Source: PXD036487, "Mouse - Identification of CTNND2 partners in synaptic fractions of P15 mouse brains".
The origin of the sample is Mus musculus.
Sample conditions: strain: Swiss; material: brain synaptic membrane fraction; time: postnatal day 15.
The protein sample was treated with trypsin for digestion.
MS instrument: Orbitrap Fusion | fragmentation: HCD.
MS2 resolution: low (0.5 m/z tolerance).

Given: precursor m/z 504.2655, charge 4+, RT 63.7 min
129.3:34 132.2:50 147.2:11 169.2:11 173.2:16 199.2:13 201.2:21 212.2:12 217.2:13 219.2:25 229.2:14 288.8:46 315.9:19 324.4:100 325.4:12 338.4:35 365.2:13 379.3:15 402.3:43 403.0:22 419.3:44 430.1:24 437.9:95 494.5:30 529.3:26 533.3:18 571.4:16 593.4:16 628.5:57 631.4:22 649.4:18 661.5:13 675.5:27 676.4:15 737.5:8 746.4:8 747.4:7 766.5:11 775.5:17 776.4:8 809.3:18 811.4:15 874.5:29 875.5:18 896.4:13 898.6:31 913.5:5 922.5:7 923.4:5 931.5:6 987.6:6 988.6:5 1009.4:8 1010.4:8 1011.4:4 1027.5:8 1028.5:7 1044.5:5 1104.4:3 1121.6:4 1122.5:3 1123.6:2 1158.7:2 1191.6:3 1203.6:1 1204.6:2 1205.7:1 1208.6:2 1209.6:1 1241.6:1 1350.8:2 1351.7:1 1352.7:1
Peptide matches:
  KHVNPVQALSEFKAMDSI: secure
Chemical formula: C89H144N24O27S | Monoisotopic mass: 2013.0353 Da | Mass error: -1.2 ppm | Matched intensity: 50% | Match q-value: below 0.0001 | From protein: Catenin alpha-1 (Ctnna1, P26231) | Location: 889-906
Labelled peaks: 132.2 y_1+ | 201.2 y_2-H2O+ | 219.2 y_2+ | 288.8 b_5++ | 338.4 b_6++ | 365.2 b_3+ | 402.3 b_7++ or b_11+++ | 437.9 b_8++ | 494.5 b_9++ | 628.5 b_17+++ | 661.5 y_12-H2O++ | 675.5 b_6+ | 676.4 b_6+ isotope | 766.5 b_14-H2O++ | 775.5 b_14++ or a_7+ | 811.4 y_7+ | 874.5 b_8+ | 875.5 b_8+ isotope | 898.6 b_16++ | 922.5 y_8-H2O+ | 987.6 b_9+ | 1027.5 y_9+ | 1028.5 y_9+ isotope | 1203.6 b_11+ | 1350.8 b_12+ | 1351.7 b_12+ isotope